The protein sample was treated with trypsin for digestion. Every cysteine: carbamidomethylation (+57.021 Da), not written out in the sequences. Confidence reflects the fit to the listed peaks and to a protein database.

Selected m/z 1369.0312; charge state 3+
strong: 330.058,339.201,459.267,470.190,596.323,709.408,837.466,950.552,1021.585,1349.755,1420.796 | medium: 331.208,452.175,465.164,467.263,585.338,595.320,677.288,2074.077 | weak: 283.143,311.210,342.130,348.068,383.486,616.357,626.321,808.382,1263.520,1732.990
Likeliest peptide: (pyro)-QAADTPQIQQLQQQVEQNPEDAQLASQLALQLHQVGR
Posterior probability: 0.90
Could also be: none found
Mods: cyclisation to pyroglutamate on the N-terminus
Elemental formula: C174H282N54O61
Precursor error: +2.3 ppm
Cleavages seen: 13 of 36
Residues the ladder does not order: Q1-T5, P6-I8, Q9-N18, P19-D21, A22-L24, S26-L28, V35-R37
Peak identities: {"1349.755": "y12", "470.190": "b5", "950.552": "y8", "1021.585": "y9", "596.323": "y5", "709.408": "y6", "1420.796": "y13", "837.466": "y7", "339.201": "int. PQI", "459.267": "y4", "2074.077": "y19", "467.263": "y8-17(2+)", "595.320": "int. PQIQQ", "677.288": "b7-18", "331.208": "y3", "452.175": "b5-18", "1732.990": "y16", "808.382": "b8", "342.130": "int. PED"}